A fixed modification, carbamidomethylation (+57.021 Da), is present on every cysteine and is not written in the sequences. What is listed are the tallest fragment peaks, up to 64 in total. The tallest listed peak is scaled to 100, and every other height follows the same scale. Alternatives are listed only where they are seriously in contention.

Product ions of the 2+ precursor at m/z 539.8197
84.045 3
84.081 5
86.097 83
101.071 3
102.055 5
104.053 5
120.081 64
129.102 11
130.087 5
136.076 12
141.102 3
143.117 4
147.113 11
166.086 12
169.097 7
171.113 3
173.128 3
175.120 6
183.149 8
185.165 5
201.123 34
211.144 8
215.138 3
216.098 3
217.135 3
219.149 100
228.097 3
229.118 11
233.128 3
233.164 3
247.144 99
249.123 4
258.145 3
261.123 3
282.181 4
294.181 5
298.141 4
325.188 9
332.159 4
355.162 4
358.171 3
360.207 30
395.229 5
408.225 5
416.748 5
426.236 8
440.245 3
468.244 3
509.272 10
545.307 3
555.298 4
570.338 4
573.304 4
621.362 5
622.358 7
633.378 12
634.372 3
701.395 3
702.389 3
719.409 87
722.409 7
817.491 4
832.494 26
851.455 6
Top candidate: FVIPINTFK [secure]
Mods: none
Elemental formula: C54H83N11O12
Precursor mass error: +2.4 ppm
Matched intensity: 74%
Protein: Dystroglycan 1 (PSYICH_LOCUS12376, A0A9P0D8N9)
Location: 668-676
Species: Psylliodes chrysocephalus
Observed mass: 1077.625 Da
Peak identities: 147.113 -> y1, 294.181 -> y2, 395.229 -> y3, 509.272 -> y4, 622.358 -> y5, 719.409 -> y6, 360.207 -> y6(2+), 832.494 -> y7, 416.748 -> y7(2+), 247.144 -> b2, 129.102 -> y1-18, 130.087 -> y1-17, 701.395 -> y6-18, 702.389 -> y6-17, 219.149 -> a2, 183.149 -> int. IP-28, 211.144 -> int. IP, 216.098 -> int. NT, 249.123 -> int. TF, 325.188 -> int. PIN, 426.236 -> int. PINT, 573.304 -> int. PINTF, 84.081 -> K-17 immonium, 86.097 -> L/I immonium, 120.081 -> F immonium

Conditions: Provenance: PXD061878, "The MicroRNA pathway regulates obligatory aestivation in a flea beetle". Organism of origin: Psylliodes chrysocephalus. Conditions of this sample: material: whole body, adult females (pool of 4). Proteolysis was carried out with trypsin. Fragment spectra were generated by HCD and measured on Q Exactive.